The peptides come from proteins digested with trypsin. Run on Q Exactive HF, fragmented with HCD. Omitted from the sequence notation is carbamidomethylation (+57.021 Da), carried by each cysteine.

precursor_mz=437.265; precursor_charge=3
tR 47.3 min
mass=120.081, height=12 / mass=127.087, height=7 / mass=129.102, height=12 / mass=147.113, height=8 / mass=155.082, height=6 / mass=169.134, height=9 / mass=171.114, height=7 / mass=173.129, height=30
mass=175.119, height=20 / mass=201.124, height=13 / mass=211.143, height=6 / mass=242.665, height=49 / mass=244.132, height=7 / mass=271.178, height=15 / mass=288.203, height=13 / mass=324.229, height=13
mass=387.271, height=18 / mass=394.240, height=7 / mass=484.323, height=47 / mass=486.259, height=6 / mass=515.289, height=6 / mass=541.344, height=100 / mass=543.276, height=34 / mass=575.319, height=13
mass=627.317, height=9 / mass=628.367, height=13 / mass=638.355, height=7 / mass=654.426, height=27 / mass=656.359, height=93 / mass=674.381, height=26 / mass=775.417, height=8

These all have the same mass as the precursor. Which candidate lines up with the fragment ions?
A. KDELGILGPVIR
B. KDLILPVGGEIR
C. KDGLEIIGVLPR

The peptide is KDELGILGPVIR (A). Matches among the b and y ions: 12 for A, 3 for B and 9 for C.

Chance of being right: 99%
Interpreted peaks:
y(5)	541.344
b(6)	656.359
y(4)++	242.665
y(4)	484.323
b(5)	543.276
y(6)	654.426
y(1)	175.119
y(3)	387.271
y(5)++	271.178
y(2)	288.203
a(6)	628.367
b(6)-H2O	638.355
int(LG)	171.114
int(GP-CO)	127.087
b(2)	244.132
b(4)	486.259
int(GP)	155.082